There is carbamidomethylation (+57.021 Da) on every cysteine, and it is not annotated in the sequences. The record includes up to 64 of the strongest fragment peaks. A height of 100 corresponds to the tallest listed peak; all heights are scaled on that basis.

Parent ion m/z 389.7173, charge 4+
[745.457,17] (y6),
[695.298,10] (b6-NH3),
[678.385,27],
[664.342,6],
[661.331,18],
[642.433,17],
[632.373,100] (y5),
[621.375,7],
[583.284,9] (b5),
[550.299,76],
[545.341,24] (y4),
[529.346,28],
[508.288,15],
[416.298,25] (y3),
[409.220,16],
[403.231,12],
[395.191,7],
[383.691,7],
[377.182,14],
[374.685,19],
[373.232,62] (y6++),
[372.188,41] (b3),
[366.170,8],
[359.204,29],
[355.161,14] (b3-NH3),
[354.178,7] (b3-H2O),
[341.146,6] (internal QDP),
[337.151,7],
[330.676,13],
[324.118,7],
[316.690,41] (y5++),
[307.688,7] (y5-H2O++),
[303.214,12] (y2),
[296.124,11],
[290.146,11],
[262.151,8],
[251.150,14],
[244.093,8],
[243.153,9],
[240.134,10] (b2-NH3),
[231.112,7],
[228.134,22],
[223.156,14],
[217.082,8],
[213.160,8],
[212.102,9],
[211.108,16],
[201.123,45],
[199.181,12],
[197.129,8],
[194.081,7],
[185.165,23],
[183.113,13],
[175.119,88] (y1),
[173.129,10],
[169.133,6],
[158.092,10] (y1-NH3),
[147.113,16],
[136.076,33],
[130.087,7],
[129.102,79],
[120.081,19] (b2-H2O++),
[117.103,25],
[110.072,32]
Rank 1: KQDPNEVISEIKR
Match probability: 0.99
Formula: C66H114N20O23
Precursor mass error: +2.3 ppm
Matched intensity: 39%
Cleavages seen: 8 of 12
Protein: Protein transporter, outer bacterial membrane secretin (Secretin) family (MXAN_3106, Q1D7R4)
Organism: Myxococcus xanthus
Precursor neutral mass: 1554.840 Da

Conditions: The sample was prepared from Myxococcus xanthus DK 1622. Experimental condition: strain: DK1622 derivative. Proteins were cut into peptides with trypsin. The instrument was Q Exactive.